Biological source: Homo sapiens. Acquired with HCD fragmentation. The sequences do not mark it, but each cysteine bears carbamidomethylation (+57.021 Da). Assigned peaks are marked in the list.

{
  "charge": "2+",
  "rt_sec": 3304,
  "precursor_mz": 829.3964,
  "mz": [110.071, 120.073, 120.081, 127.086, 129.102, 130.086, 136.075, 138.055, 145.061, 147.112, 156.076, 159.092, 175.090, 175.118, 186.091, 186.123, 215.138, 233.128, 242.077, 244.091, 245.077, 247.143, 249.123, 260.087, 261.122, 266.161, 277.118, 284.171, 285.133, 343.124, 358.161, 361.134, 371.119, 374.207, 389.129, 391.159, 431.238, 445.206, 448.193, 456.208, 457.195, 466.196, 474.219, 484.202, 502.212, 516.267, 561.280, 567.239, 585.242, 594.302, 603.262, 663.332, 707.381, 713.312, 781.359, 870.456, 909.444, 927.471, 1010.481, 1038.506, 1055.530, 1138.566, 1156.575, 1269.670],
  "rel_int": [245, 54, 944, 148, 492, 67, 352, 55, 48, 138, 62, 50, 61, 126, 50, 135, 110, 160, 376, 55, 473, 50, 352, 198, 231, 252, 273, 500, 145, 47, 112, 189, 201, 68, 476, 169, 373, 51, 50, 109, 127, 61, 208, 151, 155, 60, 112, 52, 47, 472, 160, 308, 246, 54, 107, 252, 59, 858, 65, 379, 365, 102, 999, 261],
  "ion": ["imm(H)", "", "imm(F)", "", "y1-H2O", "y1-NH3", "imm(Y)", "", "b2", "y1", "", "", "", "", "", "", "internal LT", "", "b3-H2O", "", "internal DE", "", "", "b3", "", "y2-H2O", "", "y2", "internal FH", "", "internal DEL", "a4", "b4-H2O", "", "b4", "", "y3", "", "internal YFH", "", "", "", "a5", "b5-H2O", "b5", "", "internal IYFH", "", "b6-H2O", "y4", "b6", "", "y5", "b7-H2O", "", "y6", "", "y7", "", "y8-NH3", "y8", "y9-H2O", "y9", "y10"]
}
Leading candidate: GSDELTQGYIYFHK
Certainty: 99%
Other possibilities: none found
Precursor mass error: -0.1 ppm
Matched intensity: 77%
Cleavages seen: 12 of 13
Protein match: Asparagine synthetase [glutamine-hydrolyzing] (ASNS, P08243)
Location: 366-379
Organism: Homo sapiens
Precursor neutral mass: 1656.778 Da